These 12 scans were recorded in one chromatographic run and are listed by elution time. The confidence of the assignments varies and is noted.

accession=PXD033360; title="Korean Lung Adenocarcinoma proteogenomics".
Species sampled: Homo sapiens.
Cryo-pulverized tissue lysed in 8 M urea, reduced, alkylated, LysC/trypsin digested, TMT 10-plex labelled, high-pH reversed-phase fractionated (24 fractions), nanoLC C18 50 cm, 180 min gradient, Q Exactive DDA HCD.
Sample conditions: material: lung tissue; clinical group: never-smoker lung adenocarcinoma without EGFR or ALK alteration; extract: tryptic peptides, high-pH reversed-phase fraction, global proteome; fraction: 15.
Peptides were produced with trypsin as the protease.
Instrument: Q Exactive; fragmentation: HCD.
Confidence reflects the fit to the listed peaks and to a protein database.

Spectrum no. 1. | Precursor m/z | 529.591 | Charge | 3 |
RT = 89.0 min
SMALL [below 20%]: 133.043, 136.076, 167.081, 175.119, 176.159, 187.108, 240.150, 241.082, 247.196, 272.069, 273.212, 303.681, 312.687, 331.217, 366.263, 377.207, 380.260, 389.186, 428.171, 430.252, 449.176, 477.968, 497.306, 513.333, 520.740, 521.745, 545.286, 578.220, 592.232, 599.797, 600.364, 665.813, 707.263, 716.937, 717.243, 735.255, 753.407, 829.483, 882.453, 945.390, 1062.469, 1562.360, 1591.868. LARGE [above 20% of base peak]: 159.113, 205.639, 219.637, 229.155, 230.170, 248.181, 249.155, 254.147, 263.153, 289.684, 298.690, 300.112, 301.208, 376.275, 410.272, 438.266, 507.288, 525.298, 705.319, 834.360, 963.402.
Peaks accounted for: 229.155 = y2 | 389.186 = y3 | 545.286 = y4 | 705.319 = y5 | 834.360 = y6 | 963.402 = y7 | 1062.469 = y8 | 301.208 = b1 | 438.266 = b2 | 219.637 = b2^2+ | 525.298 = b3 | 263.153 = b3^2+ | 312.687 = b4^2+ | 753.407 = b5 | 377.207 = b5^2+ | 882.453 = b6 | 521.745 = b7^2+ | 599.797 = b8^2+ | 945.390 = y7-18 | 507.288 = b3-18 | 254.147 = b3-18^2+ | 303.681 = b4-18^2+ | 273.212 = a1 | 410.272 = a2 | 497.306 = a3 | 159.113 = int. SV-28 | 187.108 = int. SV | 133.043 = immonium C(cam) | 230.170 = cleaved tag
Possible peptides:
- (+229.16)-AHSVEEC(+57.02)RC(+57.02)PI, probability 99%
Measured neutral mass: 1585.751 Da
Stretches of unproven order: P10-I11

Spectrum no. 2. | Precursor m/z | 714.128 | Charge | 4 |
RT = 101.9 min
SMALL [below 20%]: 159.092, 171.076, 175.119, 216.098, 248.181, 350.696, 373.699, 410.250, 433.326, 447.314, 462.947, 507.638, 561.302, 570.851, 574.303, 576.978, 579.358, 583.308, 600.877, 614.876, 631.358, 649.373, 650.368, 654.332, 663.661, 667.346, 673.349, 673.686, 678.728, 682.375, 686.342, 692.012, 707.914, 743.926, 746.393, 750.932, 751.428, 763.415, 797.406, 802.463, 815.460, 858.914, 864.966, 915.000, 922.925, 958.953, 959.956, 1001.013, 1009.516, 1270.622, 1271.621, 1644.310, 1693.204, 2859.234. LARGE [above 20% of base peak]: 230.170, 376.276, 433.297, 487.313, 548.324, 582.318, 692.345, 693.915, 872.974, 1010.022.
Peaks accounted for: 376.276 = y1 | 433.297 = y2 | 548.324 = y3 | 649.373 = y4 | 763.415 = y5 | 487.313 = b4^2+ | 579.358 = b6^2+ | 614.876 = b7^2+ | 410.250 = b7^3+ | 707.914 = b8^2+ | 751.428 = b9^2+ | 815.460 = b10^2+ | 872.974 = b11^2+ | 582.318 = b11^3+ | 1009.516 = b14^2+ | 673.349 = b14^3+ | 631.358 = y4-18 | 746.393 = y5-17 | 373.699 = y5-17^2+ | 1001.013 = b14-17^2+ | 216.098 = int. SQ | 159.092 = immonium W | 230.170 = cleaved tag | 673.686 = b14^3+ isotope | 1010.022 = b14^2+ isotope
Possible peptides:
- (+229.16)-RK(+229.16)TEPSAWSQDTGDANTN(+0.98)GK(+229.16) isolated at M+2, probability 90%
Measured neutral mass: 2852.483 Da (M+2 peak)
Stretches of unproven order: R1-E4, P5-S6, T12-D14

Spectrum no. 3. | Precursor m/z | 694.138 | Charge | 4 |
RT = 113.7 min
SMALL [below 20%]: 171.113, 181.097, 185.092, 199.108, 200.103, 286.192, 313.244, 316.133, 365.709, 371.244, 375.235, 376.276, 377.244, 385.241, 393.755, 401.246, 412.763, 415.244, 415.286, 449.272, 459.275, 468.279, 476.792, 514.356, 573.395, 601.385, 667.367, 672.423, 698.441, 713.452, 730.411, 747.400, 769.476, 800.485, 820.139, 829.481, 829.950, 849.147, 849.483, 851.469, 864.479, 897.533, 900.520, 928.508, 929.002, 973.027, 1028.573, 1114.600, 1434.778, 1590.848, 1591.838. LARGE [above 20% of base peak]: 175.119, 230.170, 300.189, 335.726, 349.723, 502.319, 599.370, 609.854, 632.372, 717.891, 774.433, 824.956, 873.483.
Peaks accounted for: 175.119 = y1 | 375.235 = y3 | 632.372 = y6 | 747.400 = y7 | 609.854 = y9^2+ | 667.367 = y10^2+ | 1434.778 = y11 | 717.891 = y11^2+ | 774.433 = y12^2+ | 824.956 = y13^2+ | 873.483 = y14^2+ | 973.027 = y16^2+ | 820.139 = y19^3+ | 849.147 = y20^3+ | 316.133 = b3 | 730.411 = b5 | 365.709 = b5^2+ | 829.481 = b6 | 415.244 = b6^2+ | 900.520 = b7 | 1028.573 = b8 | 864.479 = y14-18^2+ | 928.508 = y15-18^2+ | 929.002 = y15-17^2+ | 171.113 = int. VA | 181.097 = int. PT-18 | 185.092 = int. PS | 199.108 = int. PT | 200.103 = int. AQ | 300.189 = int. VTV | 415.286 = int. GK(+229.16) | 502.319 = int. SGK(+229.16) | 514.356 = int. GK(+229.16)V | 599.370 = int. PSGK(+229.16) | 601.385 = int. SGK(+229.16)V | 698.441 = int. PSGK(+229.16)V | 769.476 = int. PSGK(+229.16)VA | 230.170 = cleaved tag | 849.483 = y20^3+ isotope
Possible peptides:
- MPSGK(+229.16)VAQPTITDNK(+229.16)DGTVTVR, probability 99%
Measured neutral mass: 2772.523 Da
Stretches of unproven order: M1-P2, G4-K5, N14-K15, G17-V19, T20-V21

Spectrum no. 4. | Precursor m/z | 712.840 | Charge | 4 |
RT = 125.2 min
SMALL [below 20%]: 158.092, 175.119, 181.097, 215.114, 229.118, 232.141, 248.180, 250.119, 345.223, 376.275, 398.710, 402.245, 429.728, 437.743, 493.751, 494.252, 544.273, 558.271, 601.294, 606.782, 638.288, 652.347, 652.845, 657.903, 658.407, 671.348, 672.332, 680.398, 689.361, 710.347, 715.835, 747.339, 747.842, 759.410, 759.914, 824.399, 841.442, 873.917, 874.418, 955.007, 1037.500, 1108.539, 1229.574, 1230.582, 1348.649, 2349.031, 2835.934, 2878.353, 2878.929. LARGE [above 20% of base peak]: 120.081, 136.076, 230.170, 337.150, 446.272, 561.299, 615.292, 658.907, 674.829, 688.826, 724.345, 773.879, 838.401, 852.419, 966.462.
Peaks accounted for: 175.119 = y1 | 232.141 = y2 | 345.223 = y3 | 446.272 = y4 | 561.299 = y5 | 689.361 = y6 | 852.419 = y7 | 966.462 = y8 | 1037.500 = y9 | 1108.539 = y10 | 158.092 = y1-17 | 215.114 = y2-17 | 544.273 = y5-17 | 671.348 = y6-18 | 672.332 = y6-17 | 1229.574 = b8-64 | 638.288 = b8-18^2+ | 747.339 = b10-18^2+ | 120.081 = immonium F | 136.076 = immonium Y | 230.170 = cleaved tag | 747.842 = b10-18^2+ isotope | 1230.582 = b8-64 isotope
Possible peptides:
- (+229.16)-QMREM(+15.99)EENFAVEAANYQDTIGR isolated at M+1, probability 50%
- (+229.16)-QM(+15.99)REMEENFAVEAANYQDTIGR isolated at M+1, probability 35%
Measured neutral mass: 2847.331 Da (M+1 peak)

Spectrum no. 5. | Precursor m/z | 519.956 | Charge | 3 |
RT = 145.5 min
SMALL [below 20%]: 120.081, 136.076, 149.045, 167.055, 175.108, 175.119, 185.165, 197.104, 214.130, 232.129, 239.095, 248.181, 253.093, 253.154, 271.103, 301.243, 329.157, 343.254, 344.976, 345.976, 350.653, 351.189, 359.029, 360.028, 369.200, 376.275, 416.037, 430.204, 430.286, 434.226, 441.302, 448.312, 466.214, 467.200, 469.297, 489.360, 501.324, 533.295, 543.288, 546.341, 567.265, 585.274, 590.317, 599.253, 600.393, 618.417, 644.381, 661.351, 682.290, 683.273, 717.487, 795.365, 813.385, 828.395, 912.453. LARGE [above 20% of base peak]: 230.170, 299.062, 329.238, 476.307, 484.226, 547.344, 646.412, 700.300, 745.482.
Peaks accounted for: 271.103 = y2 | 484.226 = y4 | 599.253 = y5 | 700.300 = y6 | 350.653 = y6^2+ | 813.385 = y7 | 912.453 = y8 | 329.238 = b1 | 476.307 = b2 | 547.344 = b3 | 646.412 = b4 | 745.482 = b5 | 644.381 = b10^2+ | 253.093 = y2-18 | 466.214 = y4-18 | 467.200 = y4-17 | 682.290 = y6-18 | 683.273 = y6-17 | 301.243 = a1 | 448.312 = a2 | 618.417 = a4 | 717.487 = a5 | 214.130 = int. GR | 329.157 = int. DGR | 351.189 = int. GRH | 430.204 = int. TDGR | 120.081 = immonium F | 230.170 = cleaved tag
Possible peptides:
- (+229.16)-VFAVVITDGRHD, probability 99%
Measured neutral mass: 1556.846 Da
Stretches of unproven order: G9-R10, H11-D12

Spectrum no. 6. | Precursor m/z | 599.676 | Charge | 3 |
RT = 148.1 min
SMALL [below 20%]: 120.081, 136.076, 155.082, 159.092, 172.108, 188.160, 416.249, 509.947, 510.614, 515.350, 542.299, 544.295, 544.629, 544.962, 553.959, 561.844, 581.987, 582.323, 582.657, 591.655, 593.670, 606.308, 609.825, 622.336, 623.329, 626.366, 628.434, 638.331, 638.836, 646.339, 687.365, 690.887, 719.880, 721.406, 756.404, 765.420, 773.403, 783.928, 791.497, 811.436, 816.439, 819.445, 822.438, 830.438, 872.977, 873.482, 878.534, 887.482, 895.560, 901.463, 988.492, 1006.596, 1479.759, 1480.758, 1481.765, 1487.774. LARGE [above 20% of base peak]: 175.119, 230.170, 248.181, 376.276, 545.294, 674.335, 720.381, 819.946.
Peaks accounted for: 376.276 = y1 | 895.560 = y5 | 561.844 = y7^2+ | 626.366 = y8^2+ | 690.887 = y9^2+ | 416.249 = b1 | 545.294 = b2 | 674.335 = b3 | 773.403 = b4 | 901.463 = b5 | 988.492 = b6 | 515.350 = y2-17 | 628.434 = y3-17 | 791.497 = y4-17 | 878.534 = y5-17 | 1006.596 = y6-17 | 646.339 = a3 | 593.670 = precursor-17^3+ | 136.076 = immonium Y | 159.092 = immonium W | 230.170 = cleaved tag
Possible peptides:
- (+229.16)-WEEVQSYIRK(+229.16) isolated at M+1, probability 99%
Measured neutral mass: 1796.006 Da (M+1 peak)
Stretches of unproven order: Y7-R9

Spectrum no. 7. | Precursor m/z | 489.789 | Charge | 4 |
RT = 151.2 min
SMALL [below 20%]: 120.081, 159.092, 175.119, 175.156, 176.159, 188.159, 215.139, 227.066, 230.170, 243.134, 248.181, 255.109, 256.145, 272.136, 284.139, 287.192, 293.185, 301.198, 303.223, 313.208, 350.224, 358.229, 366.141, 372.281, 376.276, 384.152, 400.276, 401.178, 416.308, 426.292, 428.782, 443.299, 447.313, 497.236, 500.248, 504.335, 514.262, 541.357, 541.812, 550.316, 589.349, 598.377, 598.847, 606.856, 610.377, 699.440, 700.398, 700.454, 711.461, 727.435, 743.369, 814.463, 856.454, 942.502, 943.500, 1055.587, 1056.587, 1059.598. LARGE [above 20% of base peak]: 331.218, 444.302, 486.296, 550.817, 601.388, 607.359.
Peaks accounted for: 376.276 = y1 | 504.335 = y2 | 601.388 = y3 | 301.198 = y3^2+ | 700.454 = y4 | 428.782 = y5^2+ | 486.296 = y6^2+ | 550.817 = y7^2+ | 607.359 = y8^2+ | 700.398 = y9^2+ | 331.218 = b1 | 444.302 = b2 | 541.812 = y7-18^2+ | 598.847 = y8-17^2+ | 426.292 = b2-18 | 303.223 = a1 | 416.308 = a2 | 215.139 = int. LE-28 | 243.134 = int. LE | 272.136 = int. DR | 401.178 = int. EDR | 500.248 = int. EDRV | 514.262 = int. LEDR | 159.092 = immonium W | 230.170 = cleaved tag
Possible peptides:
- (+229.16)-TIP(+15.99)WLEDRVPQK(+229.16), probability 35%
- (+229.16)-TIPW(+15.99)LEDRVPQK(+229.16), probability 35%
Measured neutral mass: 1955.127 Da

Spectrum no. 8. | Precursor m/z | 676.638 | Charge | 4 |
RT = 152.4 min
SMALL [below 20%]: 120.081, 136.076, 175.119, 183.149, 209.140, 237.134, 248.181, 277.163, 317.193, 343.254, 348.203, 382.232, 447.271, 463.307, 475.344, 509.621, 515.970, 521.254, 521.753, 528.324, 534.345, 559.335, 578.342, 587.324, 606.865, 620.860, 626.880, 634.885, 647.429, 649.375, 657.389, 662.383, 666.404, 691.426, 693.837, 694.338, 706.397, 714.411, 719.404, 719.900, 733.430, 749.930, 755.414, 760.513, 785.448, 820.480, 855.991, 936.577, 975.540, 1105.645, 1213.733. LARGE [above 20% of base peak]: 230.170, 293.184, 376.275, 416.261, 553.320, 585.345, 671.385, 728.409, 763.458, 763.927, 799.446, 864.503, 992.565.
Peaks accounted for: 175.119 = y1 | 317.193 = y3 | 416.261 = y4 | 553.320 = y5 | 277.163 = y5^2+ | 666.404 = y6 | 763.458 = y7 | 382.232 = y7^2+ | 864.503 = y8 | 992.565 = y9 | 1105.645 = y10 | 343.254 = b1 | 528.324 = b7^2+ | 585.345 = b8^2+ | 620.860 = b9^2+ | 671.385 = b10^2+ | 728.409 = b11^2+ | 763.927 = b12^2+ | 799.446 = b13^2+ | 855.991 = b14^2+ | 649.375 = y6-17 | 975.540 = y9-17 | 662.383 = b10-18^2+ | 719.404 = b11-18^2+ | 719.900 = b11-17^2+ | 755.414 = b12-17^2+ | 209.140 = int. HV-28 | 237.134 = int. HV | 348.203 = int. PLH | 447.271 = int. PLHV | 230.170 = cleaved tag
Possible peptides:
- (+229.16)-ITDRNLINATNAALQTPLHVAAR isolated at M+1, probability 99%
Measured neutral mass: 2702.523 Da (M+1 peak)
Stretches of unproven order: T2-I7

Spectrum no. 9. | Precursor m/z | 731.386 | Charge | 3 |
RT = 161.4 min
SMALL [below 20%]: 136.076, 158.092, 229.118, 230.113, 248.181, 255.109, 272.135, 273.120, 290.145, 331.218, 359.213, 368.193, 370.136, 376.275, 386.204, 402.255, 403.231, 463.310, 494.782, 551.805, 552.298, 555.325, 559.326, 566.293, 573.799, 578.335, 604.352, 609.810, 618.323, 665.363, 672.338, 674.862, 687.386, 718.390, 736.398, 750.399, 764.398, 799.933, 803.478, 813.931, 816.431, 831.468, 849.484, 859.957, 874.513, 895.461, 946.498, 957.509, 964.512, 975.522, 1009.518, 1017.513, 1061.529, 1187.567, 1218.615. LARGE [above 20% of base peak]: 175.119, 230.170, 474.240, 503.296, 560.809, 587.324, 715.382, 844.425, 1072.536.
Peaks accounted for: 175.119 = y1 | 290.145 = y2 | 403.231 = y3 | 566.293 = y4 | 665.363 = y5 | 736.398 = y6 | 849.484 = y7 | 503.296 = y8^2+ | 560.809 = y9^2+ | 618.323 = y10^2+ | 674.862 = y11^2+ | 859.957 = y14^2+ | 359.213 = b1 | 474.240 = b2 | 587.324 = b3 | 715.382 = b4 | 844.425 = b5 | 957.509 = b6 | 1072.536 = b7 | 1187.567 = b8 | 672.338 = b9^2+ | 764.398 = b11^2+ | 813.931 = b12^2+ | 895.461 = b13^2+ | 1009.518 = b15^2+ | 158.092 = y1-17 | 272.135 = y2-18 | 273.120 = y2-17 | 386.204 = y3-17 | 718.390 = y6-18 | 831.468 = y7-18 | 494.782 = y8-17^2+ | 551.805 = y9-18^2+ | 552.298 = y9-17^2+ | 1218.615 = y10-17 | 609.810 = y10-17^2+ | 331.218 = a1 | 559.326 = a3 | 687.386 = a4 | 816.431 = a5 | 229.118 = int. DL | 136.076 = immonium Y | 230.170 = cleaved tag
Possible peptides:
- (+229.16)-EDLQELN(+0.98)DRLAVYIDR, probability 99%
Measured neutral mass: 2191.136 Da
Stretches of unproven order: none

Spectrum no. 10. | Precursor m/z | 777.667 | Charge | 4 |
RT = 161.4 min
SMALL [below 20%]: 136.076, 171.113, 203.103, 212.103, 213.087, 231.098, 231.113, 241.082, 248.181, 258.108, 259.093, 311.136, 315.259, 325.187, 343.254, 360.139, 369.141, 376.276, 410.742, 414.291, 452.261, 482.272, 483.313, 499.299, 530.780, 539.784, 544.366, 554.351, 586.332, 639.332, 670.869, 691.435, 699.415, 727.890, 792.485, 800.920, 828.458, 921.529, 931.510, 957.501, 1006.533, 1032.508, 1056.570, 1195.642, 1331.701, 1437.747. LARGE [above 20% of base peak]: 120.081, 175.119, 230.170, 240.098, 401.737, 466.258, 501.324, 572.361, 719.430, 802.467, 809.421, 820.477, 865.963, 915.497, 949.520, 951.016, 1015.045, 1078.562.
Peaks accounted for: 175.119 = y1 | 499.299 = y4 | 586.332 = y5 | 699.415 = y6 | 828.458 = y7 | 957.501 = y8 | 1056.570 = y9 | 670.869 = y11^2+ | 727.890 = y12^2+ | 809.421 = y13^2+ | 865.963 = y14^2+ | 915.497 = y15^2+ | 951.016 = y16^2+ | 1015.045 = y17^2+ | 343.254 = b1 | 414.291 = b2 | 501.324 = b3 | 572.361 = b4 | 719.430 = b5 | 820.477 = b6 | 949.520 = b7 | 1078.562 = b8 | 482.272 = y4-17 | 1195.642 = y10-17 | 1437.747 = y12-17 | 1006.533 = y17-17^2+ | 483.313 = b3-18 | 554.351 = b4-18 | 802.467 = b6-18 | 931.510 = b7-18 | 315.259 = a1 | 544.366 = a4 | 691.435 = a5 | 792.485 = a6 | 921.529 = a7 | 171.113 = int. AV | 203.103 = int. TE-28 | 212.103 = int. PN | 213.087 = int. TE-18 | 231.098 = int. TE | 240.098 = int. EQ-18 | 241.082 = int. EE-18 | 258.108 = int. EQ | 259.093 = int. EE | 325.187 = int. PNI | 360.139 = int. TEE | 120.081 = immonium F | 136.076 = immonium Y | 230.170 = cleaved tag
Possible peptides:
- (+229.16)-LASAFTEEQAVLYNQRVEEISPNIR isolated at M+1, probability 99%
Measured neutral mass: 3106.639 Da (M+1 peak)
Stretches of unproven order: Q15-R16, P22-I24

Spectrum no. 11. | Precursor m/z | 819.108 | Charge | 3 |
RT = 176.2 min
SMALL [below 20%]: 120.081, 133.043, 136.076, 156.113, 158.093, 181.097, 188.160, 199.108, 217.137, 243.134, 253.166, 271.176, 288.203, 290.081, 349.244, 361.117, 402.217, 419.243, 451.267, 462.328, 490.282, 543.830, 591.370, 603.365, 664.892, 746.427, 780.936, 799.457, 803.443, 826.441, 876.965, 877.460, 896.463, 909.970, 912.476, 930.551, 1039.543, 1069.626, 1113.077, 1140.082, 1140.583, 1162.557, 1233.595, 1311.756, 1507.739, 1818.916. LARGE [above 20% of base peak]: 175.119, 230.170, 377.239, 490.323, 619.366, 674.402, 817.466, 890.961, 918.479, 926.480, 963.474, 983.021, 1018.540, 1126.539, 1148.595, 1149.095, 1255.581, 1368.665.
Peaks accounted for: 175.119 = y1 | 288.203 = y2 | 419.243 = y3 | 490.282 = y4 | 603.365 = y5 | 674.402 = y6 | 803.443 = y7 | 963.474 = y8 | 1126.539 = y9 | 1255.581 = y10 | 1368.665 = y11 | 918.479 = y15^2+ | 1039.543 = y17^2+ | 377.239 = b1 | 490.323 = b2 | 619.366 = b3 | 817.466 = b5 | 930.551 = b6 | 543.830 = b7^2+ | 664.892 = b9^2+ | 746.427 = b10^2+ | 826.441 = b11^2+ | 890.961 = b12^2+ | 926.480 = b13^2+ | 983.021 = b14^2+ | 1018.540 = b15^2+ | 158.093 = y1-17 | 271.176 = y2-17 | 402.217 = y3-17 | 1507.739 = y12-17 | 1818.916 = y15-17 | 909.970 = y15-17^2+ | 799.457 = b5-18 | 1069.626 = b7-17 | 1311.756 = b9-17 | 349.244 = a1 | 462.328 = a2 | 591.370 = a3 | 181.097 = int. PT-18 | 199.108 = int. PT | 243.134 = int. LE | 290.081 = int. C(+57.02)E | 361.117 = int. C(+57.02)EA | 120.081 = immonium F | 133.043 = immonium C(cam) | 136.076 = immonium Y | 230.170 = cleaved tag
Possible peptides:
- (+229.16)-FLEPTLRLEYC(+57.02)EALAMLR isolated at M+1, probability 99%
Measured neutral mass: 2454.302 Da (M+1 peak)
Stretches of unproven order: P4-T5

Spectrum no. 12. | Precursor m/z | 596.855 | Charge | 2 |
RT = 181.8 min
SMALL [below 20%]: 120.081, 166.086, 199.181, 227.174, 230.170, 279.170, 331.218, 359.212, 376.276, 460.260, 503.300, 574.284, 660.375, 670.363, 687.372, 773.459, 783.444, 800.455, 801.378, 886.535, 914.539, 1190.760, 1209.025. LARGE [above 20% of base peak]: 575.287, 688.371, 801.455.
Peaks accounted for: 166.086 = y1 | 279.170 = y2 | 359.212 = b1 | 460.260 = b2 | 575.287 = b3 | 688.371 = b4 | 801.455 = b5 | 914.539 = b6 | 670.363 = b4-18 | 783.444 = b5-18 | 331.218 = a1 | 660.375 = a4 | 773.459 = a5 | 199.181 = int. LL-28 | 227.174 = int. LL | 120.081 = immonium F | 230.170 = cleaved tag
Possible peptides:
- (+229.16)-ETDLLILF, probability 99%
Measured neutral mass: 1191.695 Da
Stretches of unproven order: none